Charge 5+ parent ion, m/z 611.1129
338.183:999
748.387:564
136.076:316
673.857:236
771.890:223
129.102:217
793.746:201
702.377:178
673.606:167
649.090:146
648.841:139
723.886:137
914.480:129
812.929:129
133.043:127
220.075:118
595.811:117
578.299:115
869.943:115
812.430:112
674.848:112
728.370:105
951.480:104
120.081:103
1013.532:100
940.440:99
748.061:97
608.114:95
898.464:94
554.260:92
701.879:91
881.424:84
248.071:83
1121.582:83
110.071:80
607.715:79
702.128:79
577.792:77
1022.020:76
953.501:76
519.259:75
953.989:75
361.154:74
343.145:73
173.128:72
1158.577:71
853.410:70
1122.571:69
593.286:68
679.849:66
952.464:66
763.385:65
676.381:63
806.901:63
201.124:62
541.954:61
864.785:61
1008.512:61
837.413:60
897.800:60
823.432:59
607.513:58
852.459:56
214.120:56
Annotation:
338.183	y2
554.260	y4
853.410	y7
674.848	y11^2
748.387	y12^2
812.430	y13^2
541.954	y13^3
869.943	y14^2
951.480	y15^2
1121.582	y19^2
748.061	y19^3
793.746	y20^3
864.785	y22^3
897.800	y23^3
248.071	b2
361.154	b3
519.259	b10^2
343.145	b3-H2O
133.043	a1
220.075	a2
607.513	precursor-H2O^5
607.715	precursor-NH3^5
173.128	int SL-CO
201.124	int SL
214.120	int VN
110.071	Imm-H
120.081	Imm-F
136.076	Imm-Y
812.929	y13^2 13C
Best candidate: C[Carbamidomethyl]SLVNVHGAVLYDKFIRPEGEITDYR
Match confidence: very strong
Modifications: carbamidomethylation on C1
Formula: C136H211N37O41S
Theoretical neutral mass: 3050.5284 Da
Share of listed intensity explained: 54%

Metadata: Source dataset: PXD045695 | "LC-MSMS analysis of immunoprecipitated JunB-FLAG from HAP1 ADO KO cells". Biological source: Homo sapiens. Sample conditions: strain: HAP1; material: cells; genotype: ADO knockout, transfected with JUNB-FLAG plasmid; health: chronic myelogenous leukemia derived cell line; treatment: non-targeting control siRNA; dose: 25 nM siRNA; medium: IMDM; extract: JUNB-FLAG immunoprecipitation (Flag-Trap), Arg-C digest. Run on Orbitrap Eclipse, fragmented with HCD.